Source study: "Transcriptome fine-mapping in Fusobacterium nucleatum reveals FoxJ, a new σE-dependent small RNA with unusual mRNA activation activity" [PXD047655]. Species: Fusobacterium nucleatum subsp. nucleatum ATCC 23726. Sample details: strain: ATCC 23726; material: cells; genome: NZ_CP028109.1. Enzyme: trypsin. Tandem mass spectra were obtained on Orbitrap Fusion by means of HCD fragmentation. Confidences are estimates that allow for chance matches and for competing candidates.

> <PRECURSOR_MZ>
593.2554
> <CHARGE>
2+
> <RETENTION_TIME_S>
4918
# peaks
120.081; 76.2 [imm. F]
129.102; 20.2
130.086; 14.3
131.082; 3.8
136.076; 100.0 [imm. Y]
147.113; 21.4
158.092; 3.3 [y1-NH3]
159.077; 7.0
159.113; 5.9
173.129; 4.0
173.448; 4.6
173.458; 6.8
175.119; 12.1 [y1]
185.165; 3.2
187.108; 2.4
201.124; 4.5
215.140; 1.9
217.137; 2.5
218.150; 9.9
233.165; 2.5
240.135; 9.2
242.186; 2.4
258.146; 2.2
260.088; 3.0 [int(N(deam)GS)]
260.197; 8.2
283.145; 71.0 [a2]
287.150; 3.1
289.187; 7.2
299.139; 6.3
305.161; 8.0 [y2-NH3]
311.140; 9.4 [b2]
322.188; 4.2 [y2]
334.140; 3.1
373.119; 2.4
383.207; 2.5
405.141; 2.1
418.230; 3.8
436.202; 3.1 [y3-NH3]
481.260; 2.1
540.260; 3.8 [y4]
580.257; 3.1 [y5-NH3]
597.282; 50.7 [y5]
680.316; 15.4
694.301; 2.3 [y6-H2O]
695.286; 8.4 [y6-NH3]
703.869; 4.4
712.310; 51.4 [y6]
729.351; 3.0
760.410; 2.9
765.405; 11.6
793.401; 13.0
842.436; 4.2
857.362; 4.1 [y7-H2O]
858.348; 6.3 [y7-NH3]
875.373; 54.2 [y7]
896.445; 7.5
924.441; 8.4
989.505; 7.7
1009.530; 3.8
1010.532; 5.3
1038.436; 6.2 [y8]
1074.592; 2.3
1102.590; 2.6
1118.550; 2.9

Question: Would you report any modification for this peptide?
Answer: Yes (deamidation on N4).

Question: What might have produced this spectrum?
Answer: {"FYYN(deam)GSMFR": "firm"}

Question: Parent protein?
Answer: Histidine--tRNA ligase (hisS, Q8RGJ5), residues 105 to 113.